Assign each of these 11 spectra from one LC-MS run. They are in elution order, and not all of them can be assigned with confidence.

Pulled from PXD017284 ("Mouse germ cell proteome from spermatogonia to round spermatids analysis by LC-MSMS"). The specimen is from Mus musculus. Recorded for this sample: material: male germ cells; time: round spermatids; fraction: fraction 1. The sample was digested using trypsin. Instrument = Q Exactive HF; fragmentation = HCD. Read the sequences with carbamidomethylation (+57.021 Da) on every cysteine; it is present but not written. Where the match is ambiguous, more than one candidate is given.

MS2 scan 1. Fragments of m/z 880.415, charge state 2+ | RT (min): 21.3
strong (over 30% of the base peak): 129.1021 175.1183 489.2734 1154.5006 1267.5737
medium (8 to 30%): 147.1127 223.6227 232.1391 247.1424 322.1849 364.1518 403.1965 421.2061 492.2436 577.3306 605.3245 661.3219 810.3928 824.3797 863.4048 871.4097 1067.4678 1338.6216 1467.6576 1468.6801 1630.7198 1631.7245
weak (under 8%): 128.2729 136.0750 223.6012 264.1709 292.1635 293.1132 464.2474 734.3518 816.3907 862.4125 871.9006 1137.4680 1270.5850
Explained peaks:
* 175.1183 = y1+ +R
* 232.1391 = y2+ +G
* 489.2734 = y4+ +KE
* 661.3219 = y6+ +GD
* 824.3797 = y7+ +Y
* 1067.4678 = y9+ +NE
* 1154.5006 = y10+ +S
* 1267.5737 = y11+ +I
* 1338.6216 = y12+ +A
* 1467.6576 = y13+ +E
* 1630.7198 = y14+ +Y
* 292.1635 = b2+ +KY
* 421.2061 = b3+ +E
* 492.2436 = b4+ +A
* 605.3245 = b5+ +I
* 1137.4680 = y10-NH3+
* 403.1965 = b3-H2O+
* 264.1709 = a2+
* 464.2474 = a4+
* 577.3306 = a5+
* 871.4097 = precursor-NH3++
* 293.1132 = int(YE)
* 136.0750 = Imm-Y
* 1631.7245 = y14+ iso1
Sequence: KYEAISNEYGDKEGR isolated at M+1
Confidence in the match: 99%

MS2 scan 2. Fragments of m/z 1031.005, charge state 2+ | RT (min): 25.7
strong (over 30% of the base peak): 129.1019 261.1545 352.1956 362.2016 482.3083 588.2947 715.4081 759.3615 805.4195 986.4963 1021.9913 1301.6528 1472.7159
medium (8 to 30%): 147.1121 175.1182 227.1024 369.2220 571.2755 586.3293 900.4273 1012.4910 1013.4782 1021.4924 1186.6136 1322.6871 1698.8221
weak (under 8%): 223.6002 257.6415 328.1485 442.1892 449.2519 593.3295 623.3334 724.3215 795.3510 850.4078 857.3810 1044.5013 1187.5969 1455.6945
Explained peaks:
* 147.1121 = y1+ +K
* 261.1545 = y2+ +N
* 362.2016 = y3+ +T
* 588.2947 = y5+ +PE
* 759.3615 = y7+ +GN
* 1044.5013 = y10+ +AVD
* 586.3293 = b5+
* 1186.6136 = b11+
* 1301.6528 = b12+ +D
* 1472.7159 = b14+ +GN
* 1698.8221 = b16+ +PE
* 900.4273 = b17++ +T
* 129.1019 = y1-H2O+
* 571.2755 = y5-NH3+
* 1455.6945 = b14-NH3+
* 1021.4924 = precursor-H2O++
* 1021.9913 = precursor-NH3++
* 227.1024 = int(PE)
* 328.1485 = int(PET)
* 442.1892 = int(NPET)
Sequence: KETARPGFEAVDGNPETNK isolated at M+1
Confidence in the match: 90%

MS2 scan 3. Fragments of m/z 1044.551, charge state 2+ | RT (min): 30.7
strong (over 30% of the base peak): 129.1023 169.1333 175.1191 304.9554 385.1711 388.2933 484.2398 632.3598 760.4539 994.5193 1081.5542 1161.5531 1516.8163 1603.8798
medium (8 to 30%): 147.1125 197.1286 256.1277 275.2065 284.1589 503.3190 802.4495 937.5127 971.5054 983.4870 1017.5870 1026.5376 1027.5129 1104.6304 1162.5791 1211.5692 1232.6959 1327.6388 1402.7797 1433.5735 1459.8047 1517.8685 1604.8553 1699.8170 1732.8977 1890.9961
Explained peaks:
* 147.1125 = y1+ +K
* 275.2065 = y2+ +K
* 388.2933 = y3+ +L
* 503.3190 = y4+ +D
* 632.3598 = y5+ +E
* 760.4539 = y6+ +K
* 1017.5870 = y9+ +SAV
* 1104.6304 = y10+ +S
* 1232.6959 = y11+ +Q
* 1402.7797 = y13+ +GL
* 1459.8047 = y14+ +G
* 1516.8163 = y15+ +G
* 1603.8798 = y16+ +S
* 802.4495 = y16++
* 1732.8977 = y17+ +E
* 1890.9961 = y19+ +SA
* 994.5193 = y20++ +P
* 197.1286 = b2+ +VP
* 284.1589 = b3+ +S
* 484.2398 = b5+ +AE
* 983.4870 = b11+
* 1327.6388 = b15+
* 1699.8170 = b18+ +KED
* 129.1023 = y1-H2O+
* 1211.5692 = b14-NH3+
* 169.1333 = a2+
* 256.1277 = int(PSA)
* 385.1711 = int(PSAE)
Sequence: VPSAESGGGLQSSAVKEDLKK isolated at M+1
Confidence in the match: 99%

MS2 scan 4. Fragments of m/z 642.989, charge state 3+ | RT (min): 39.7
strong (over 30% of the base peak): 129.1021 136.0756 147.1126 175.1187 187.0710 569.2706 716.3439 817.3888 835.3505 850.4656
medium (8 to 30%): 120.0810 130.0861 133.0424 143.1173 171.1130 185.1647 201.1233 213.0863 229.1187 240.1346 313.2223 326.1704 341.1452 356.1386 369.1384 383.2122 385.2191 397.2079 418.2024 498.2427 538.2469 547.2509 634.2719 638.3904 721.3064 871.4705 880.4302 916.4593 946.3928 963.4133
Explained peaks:
* 175.1187 = y1+ +R
* 418.2024 = y3+ +EN
* 547.2509 = y4+ +E
* 634.2719 = y5+ +S
* 721.3064 = y6+ +S
* 835.3505 = y7+ +N
* 963.4133 = y8+ +Q
* 313.2223 = b3+ +KAL
* 638.3904 = b6+ +PID
* 850.4656 = b8+ +PD
* 946.3928 = y8-NH3+
* 326.1704 = int(PID)
* 538.2469 = int(PIDPD)
Sequence: KALPIDPDIQNSSEENR isolated at M+1
Confidence in the match: 99%

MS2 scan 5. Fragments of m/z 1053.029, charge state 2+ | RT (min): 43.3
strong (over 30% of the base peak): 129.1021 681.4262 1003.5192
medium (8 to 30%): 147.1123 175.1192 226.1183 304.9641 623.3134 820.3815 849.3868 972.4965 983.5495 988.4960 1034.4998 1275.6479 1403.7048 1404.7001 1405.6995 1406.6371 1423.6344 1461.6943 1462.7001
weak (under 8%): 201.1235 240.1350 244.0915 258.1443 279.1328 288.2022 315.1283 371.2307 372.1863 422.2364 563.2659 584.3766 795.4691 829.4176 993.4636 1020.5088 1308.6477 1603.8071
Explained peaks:
* 147.1123 = y1+ +K
* 584.3766 = y5+
* 681.4262 = y6+ +P
* 795.4691 = y7+ +N
* 983.5495 = y9+ +TS
* 1275.6479 = y11+ +YE
* 1403.7048 = y12+ +Q
* 1603.8071 = y14+ +SL
* 258.1443 = b2+ +EK
* 372.1863 = b3+ +N
* 1423.6344 = b12+
* 129.1021 = y1-H2O+
* 371.2307 = y3-NH3+
* 240.1350 = b2-H2O+
* 422.2364 = int(PPVQ)
* 1404.7001 = y12+ iso1
* 1405.6995 = y12+ iso2
Sequence: EKNESLQYETSNPPVQLK isolated at M+1
Confidence in the match: 99%

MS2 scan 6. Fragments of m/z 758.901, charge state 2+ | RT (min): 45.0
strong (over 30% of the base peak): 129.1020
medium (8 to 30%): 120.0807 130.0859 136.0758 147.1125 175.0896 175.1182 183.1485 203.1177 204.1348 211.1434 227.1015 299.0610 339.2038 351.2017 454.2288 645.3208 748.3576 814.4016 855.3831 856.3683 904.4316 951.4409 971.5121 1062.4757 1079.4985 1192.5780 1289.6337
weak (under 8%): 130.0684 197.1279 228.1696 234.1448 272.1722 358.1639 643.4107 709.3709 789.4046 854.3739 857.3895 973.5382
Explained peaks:
* 147.1125 = y1+ +K
* 204.1348 = y2+ +G
* 351.2017 = y3+ +F
* 951.4409 = y8+
* 1079.4985 = y9+ +Q
* 1192.5780 = y10+ +L
* 1289.6337 = y11+ +P
* 645.3208 = y11++
* 709.3709 = y12++ +K
* 228.1696 = b2+ +VK
* 129.1020 = y1-H2O+
* 130.0859 = y1-NH3+
* 1062.4757 = y9-NH3+
* 211.1434 = b2-NH3+
* 454.2288 = b8-NH3++
* 339.2038 = int(PLQ)
* 120.0807 = Imm-F
Sequence: VKPLQDQN[Deamidated]ELFGK
Confidence in the match: 90%

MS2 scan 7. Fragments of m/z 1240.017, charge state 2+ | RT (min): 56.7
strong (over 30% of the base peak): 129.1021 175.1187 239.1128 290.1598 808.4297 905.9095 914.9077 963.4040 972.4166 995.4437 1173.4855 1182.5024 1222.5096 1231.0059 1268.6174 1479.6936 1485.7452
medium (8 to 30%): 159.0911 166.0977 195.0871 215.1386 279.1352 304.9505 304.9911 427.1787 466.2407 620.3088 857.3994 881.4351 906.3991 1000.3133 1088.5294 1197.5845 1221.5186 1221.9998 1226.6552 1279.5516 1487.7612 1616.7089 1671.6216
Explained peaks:
* 1000.3133 = y8+
* 1671.6216 = y15+
* 239.1128 = b2+ +HT
* 466.2407 = b4+ +LN
* 808.4297 = b8+
* 1197.5845 = b12+
* 1268.6174 = b13+ +A
* 1479.6936 = b15+ +PN
* 914.9077 = b18++ +PVD[Cation:Ca]
* 972.4166 = b19++ +D
* 1173.4855 = b22++ +ESW
* 620.3088 = b6-H2O+
* 905.9095 = b18-H2O++
* 906.3991 = b18-NH3++
* 963.4040 = b19-H2O++
* 1231.0059 = precursor-H2O++
* 215.1386 = int(TL)
* 159.0911 = Imm-W
Sequence: HTLNTAGISSSQAPNPVDDESWD and a calcium ion in place of two protons (+37.947 Da), position not fixed by the fragments
Confidence in the match: 40%

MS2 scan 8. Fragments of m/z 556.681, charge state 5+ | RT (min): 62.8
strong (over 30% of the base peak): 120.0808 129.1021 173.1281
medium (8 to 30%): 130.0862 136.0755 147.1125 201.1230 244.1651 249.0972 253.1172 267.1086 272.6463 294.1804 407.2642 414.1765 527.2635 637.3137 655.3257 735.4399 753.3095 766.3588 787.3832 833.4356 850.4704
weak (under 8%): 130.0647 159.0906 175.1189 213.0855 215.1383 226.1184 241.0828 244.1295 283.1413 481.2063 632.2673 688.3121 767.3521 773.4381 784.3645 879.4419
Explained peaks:
* 147.1125 = y1+ +K
* 294.1804 = y2+ +F
* 407.2642 = y3+ +L
* 735.4399 = y6+ +SLQ
* 850.4704 = y7+ +D
* 833.4356 = y14++
* 414.1765 = b3+ +FEH
* 527.2635 = b4+ +L
* 655.3257 = b5+ +Q
* 784.3645 = b6+ +E
* 129.1021 = y1-H2O+
* 130.0862 = y1-NH3+
* 637.3137 = b5-H2O+
* 766.3588 = b6-H2O+
* 173.1281 = int(TV-CO)
* 201.1230 = int(TV)
* 244.1295 = int(DK)
* 249.0972 = int(EH-H2O)
* 267.1086 = int(EH)
* 120.0808 = Imm-F
Sequence: FEHLQEETVTDKDLDKDSLQLFK isolated at M+1
Confidence in the match: 90%

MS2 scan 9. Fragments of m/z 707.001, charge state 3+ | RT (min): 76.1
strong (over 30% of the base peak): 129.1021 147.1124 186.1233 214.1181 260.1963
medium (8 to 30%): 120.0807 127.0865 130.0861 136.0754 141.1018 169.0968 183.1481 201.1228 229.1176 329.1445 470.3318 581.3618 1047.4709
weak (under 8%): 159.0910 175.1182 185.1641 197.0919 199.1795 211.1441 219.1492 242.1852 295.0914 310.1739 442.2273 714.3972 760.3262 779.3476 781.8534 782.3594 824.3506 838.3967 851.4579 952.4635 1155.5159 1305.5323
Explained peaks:
* 147.1124 = y1+ +K
* 260.1963 = y2+ +L
* 470.3318 = y4+ +PI
* 714.3972 = y6+ +DE
* 851.4579 = y7+ +H
* 214.1181 = b2+ +NV
* 329.1445 = b3+ +D
* 442.2273 = b4+ +L
* 129.1021 = y1-H2O+
* 130.0861 = y1-NH3+
* 242.1852 = y2-H2O+
* 581.3618 = y5-H2O+
* 197.0919 = b2-NH3+
* 186.1233 = a2+
* 183.1481 = int(PI-CO)
* 201.1228 = int(LS)
* 211.1441 = int(PI)
* 229.1176 = int(DL)
Sequence: NVDLLSDMVQEHDEPILK + an aluminium ion in place of three protons (+23.958 Da) (site open)
Confidence in the match: 40%

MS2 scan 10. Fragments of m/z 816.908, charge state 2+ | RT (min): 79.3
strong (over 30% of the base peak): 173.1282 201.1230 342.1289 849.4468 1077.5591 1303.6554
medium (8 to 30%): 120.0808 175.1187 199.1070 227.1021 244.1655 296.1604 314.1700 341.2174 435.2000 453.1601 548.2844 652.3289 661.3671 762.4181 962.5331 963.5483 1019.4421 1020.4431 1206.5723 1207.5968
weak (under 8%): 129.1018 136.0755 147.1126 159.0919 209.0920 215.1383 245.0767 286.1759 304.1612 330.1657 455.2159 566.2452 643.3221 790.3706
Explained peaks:
* 175.1187 = y1+ +R
* 304.1612 = y2+ +E
* 435.2000 = y3+ +M
* 548.2844 = y4+ +L
* 661.3671 = y5+ +I
* 762.4181 = y6+ +T
* 849.4468 = y7+ +S
* 962.5331 = y8+ +L
* 1077.5591 = y9+ +D
* 1303.6554 = y11+ +PE
* 652.3289 = y11++
* 201.1230 = b2+ +SL
* 330.1657 = b3+ +E
* 643.3221 = y11-H2O++
* 173.1282 = a2+
* 199.1070 = int(EP-CO)
* 209.0920 = int(EP-H2O)
* 215.1383 = int(TI)
* 227.1021 = int(EP)
* 245.0767 = int(ED)
* 342.1289 = int(PED)
* 455.2159 = int(PEDL)
Sequence: SLEPEDLSTILMER
Confidence in the match: 99%

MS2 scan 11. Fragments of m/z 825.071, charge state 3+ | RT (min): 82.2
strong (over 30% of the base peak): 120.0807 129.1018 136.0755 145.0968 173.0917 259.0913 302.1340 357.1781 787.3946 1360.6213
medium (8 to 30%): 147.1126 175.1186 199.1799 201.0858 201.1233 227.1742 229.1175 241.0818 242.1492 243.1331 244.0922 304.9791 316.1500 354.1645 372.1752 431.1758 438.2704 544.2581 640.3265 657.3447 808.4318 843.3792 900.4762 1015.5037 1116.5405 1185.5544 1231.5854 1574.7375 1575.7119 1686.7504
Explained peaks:
* 147.1126 = y1+ +K
* 438.2704 = y3+ +YK
* 640.3265 = y5+ +SD
* 787.3946 = y6+ +F
* 900.4762 = y7+ +I
* 1015.5037 = y8+ +D
* 1116.5405 = y9+ +T
* 1231.5854 = y10+ +D
* 1360.6213 = y11+ +E
* 1574.7375 = y13+ +DV
* 173.0917 = b2+ +TA
* 302.1340 = b3+ +E
* 431.1758 = b4+ +E
* 544.2581 = b5+ +L
* 657.3447 = b6+ +I
* 129.1018 = y1-H2O+
* 843.3792 = y14-NH3++
* 145.0968 = a2+
* 199.1799 = int(LI-CO)
* 201.0858 = int(AE)
* 201.1233 = int(VE-CO)
* 227.1742 = int(LI)
* 229.1175 = int(VE)
* 241.0818 = int(EE-H2O)
* 242.1492 = int(LQ)
* 243.1331 = int(EL)
* 244.0922 = int(QD)
* 259.0913 = int(EE)
* 354.1645 = int(EEL-H2O)
* 357.1781 = int(LQD)
* 372.1752 = int(EEL)
* 120.0807 = Imm-F
* 136.0755 = Imm-Y
Sequence: TAEELILQDVEDTDIFSDYKK isolated at M+1
Confidence in the match: 99%